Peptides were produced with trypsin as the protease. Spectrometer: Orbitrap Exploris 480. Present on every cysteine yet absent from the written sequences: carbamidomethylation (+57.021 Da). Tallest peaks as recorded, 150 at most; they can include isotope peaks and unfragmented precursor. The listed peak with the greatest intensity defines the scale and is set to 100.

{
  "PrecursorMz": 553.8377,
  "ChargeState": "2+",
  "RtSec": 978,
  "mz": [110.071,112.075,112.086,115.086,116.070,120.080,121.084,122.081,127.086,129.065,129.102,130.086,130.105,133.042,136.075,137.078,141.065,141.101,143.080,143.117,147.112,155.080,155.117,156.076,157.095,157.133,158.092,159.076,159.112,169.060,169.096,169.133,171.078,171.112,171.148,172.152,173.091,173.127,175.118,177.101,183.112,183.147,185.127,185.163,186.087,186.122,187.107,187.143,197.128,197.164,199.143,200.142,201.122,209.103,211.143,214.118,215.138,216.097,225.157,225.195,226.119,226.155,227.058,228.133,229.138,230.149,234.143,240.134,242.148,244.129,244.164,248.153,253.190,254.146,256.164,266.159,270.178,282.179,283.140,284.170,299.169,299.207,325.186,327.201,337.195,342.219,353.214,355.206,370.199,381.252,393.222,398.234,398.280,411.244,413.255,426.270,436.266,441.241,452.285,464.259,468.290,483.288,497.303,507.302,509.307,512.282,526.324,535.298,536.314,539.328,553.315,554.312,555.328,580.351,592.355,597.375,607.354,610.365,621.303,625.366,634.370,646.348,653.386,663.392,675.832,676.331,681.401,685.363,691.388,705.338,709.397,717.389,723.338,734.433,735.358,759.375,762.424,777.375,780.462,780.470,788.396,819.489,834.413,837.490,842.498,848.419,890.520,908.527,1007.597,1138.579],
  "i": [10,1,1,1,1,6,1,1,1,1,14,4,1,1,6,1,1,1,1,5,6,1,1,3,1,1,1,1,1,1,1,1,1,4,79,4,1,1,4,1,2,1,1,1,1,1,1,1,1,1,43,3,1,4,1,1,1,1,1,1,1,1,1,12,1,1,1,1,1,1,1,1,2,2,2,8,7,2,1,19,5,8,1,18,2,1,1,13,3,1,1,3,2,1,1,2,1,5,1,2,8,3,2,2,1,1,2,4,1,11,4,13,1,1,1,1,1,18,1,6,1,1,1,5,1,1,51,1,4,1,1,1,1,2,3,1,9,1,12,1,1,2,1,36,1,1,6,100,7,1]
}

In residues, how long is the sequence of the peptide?
12 amino acid residues.

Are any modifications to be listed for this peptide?
Nope.

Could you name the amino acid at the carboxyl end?
Lysine, i.e. K.

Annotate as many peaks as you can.
m/z 147.112: y1+
m/z 284.170: y2+
m/z 355.206: y3+
m/z 468.290: y4+
m/z 539.328: y5+
m/z 610.365: y6+
m/z 681.401: y7+
m/z 780.470: y8+
m/z 837.490: y9+
m/z 908.527: y10+
m/z 1007.597: y11+
m/z 199.143: b2+
m/z 270.178: b3+
m/z 327.201: b4+
m/z 426.270: b5+
m/z 497.303: b6+
m/z 129.102: y1-H2O+
m/z 130.086: y1-NH3+
m/z 266.159: y2-H2O+
m/z 337.195: y3-H2O+
m/z 171.148: a2+
m/z 299.207: a4+
m/z 115.086: int(AA-CO)
m/z 129.065: int(AG)
m/z 143.080: int(AA)
m/z 143.117: int(VA-CO)
m/z 157.095: int(GV)
m/z 157.133: int(AL-CO)
m/z 171.112: int(VA)
m/z 185.127: int(AL)
m/z 209.103: int(AH)
m/z 214.118: int(AAA)
m/z 228.133: int(VAG)
m/z 242.148: int(VAA)
m/z 256.164: int(AAL)
m/z 299.169: int(AGVA)
m/z 393.222: int(ALAH)
m/z 110.071: immonium H
m/z 130.105: y1-H2O+ iso1
m/z 172.152: a2+ iso1
m/z 229.138: int(VAG) iso1

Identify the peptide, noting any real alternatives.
{"VVAGVAAALAHK": "confident"}

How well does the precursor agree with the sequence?
The calculated m/z comes out at 553.8377, for an error of +0.1 ppm.

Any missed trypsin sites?
Zero.

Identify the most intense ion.
m/z 908.527: y10+, the last 10 residues (AGVAAALAHK), charge 1+.

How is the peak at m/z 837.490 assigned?
At m/z 837.490 the ion is y9+, which denotes the last 9 residues (GVAAALAHK), charge 1+.